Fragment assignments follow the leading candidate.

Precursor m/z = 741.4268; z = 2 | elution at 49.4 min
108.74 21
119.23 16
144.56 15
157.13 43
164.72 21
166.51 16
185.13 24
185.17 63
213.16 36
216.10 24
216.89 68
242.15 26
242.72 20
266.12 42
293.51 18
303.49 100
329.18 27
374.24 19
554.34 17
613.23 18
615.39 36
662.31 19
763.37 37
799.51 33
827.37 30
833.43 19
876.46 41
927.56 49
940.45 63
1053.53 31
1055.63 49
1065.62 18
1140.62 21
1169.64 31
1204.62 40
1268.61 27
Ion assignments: y4 374.24 | y6 615.39 | y8 799.51 | y9 927.56 | y11 1055.63 | b2 185.13 | b3 242.15 | a2 157.13
Call: AIGANGAQAILQGVAK
Match probability: 99%
Not ruled out: none close
Mods: none | Calculated monoisotopic mass: 1480.8362 Da | Error: +1.9 ppm | Cleavages seen: 7 of 15 | Species: Drosophila melanogaster | Order taken from the database: A1-I2, A4-N5, G6-A7, A9-I10, L11-Q12, G13-K16

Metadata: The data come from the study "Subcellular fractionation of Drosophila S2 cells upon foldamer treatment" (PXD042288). The sample originates from Drosophila melanogaster. Sample conditions: material: cultured cells; medium: Schneider's Drosophila medium; time: 48 h. Digestion was done with trypsin. Mass spectrometer: Q Exactive HF. Fragmentation method: HCD.